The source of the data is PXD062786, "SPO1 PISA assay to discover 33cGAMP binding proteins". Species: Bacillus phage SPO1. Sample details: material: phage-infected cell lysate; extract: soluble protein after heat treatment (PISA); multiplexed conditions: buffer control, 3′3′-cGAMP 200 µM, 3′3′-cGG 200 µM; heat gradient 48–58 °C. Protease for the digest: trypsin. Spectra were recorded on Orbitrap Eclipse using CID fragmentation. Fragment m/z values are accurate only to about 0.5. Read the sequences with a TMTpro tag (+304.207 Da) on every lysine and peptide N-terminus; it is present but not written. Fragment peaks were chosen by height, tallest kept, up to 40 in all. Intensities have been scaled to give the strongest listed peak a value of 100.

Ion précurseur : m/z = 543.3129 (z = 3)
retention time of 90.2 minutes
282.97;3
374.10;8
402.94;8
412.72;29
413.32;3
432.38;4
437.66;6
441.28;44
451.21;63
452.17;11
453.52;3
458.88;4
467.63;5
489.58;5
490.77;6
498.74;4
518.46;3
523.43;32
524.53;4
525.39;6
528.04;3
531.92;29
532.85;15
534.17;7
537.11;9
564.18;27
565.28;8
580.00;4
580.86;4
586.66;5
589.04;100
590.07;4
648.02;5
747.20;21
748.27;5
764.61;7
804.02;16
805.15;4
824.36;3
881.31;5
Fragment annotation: y2 at 564.18, y4 at 824.36, y4^2 at 412.72, y5 at 881.31, y5^2 at 441.28, y6^2 at 490.77, b2 at 534.17, b3 at 648.02, b4 at 747.20, b4^2 at 374.10, b5 at 804.02, b5^2 at 402.94, b8^2 at 589.04, b7-H2O^2 at 523.43, y1 or b6^2 at 451.21, precursor-H2O^3 at 537.11, y2 iso1 at 565.28, b4 iso1 at 748.27, b5 iso1 at 805.15
Match: DNNVGPYLK (confidence 0.99)
Elemental formula: C61[13C]14H120N14[15N]4O21; Monoisotopic mass: 1626.9227 Da; Precursor error: -3.5 ppm; Matched intensity: 75%; Cleavages seen: 6 of 8; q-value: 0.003; Protein match: Gp2 (2, B6V2Z0); Location: 124-132; Precursor neutral mass: 1626.917 Da; Specificity: one end was not made by the enzyme; Stretches of unproven order: D1-N2, P6-Y7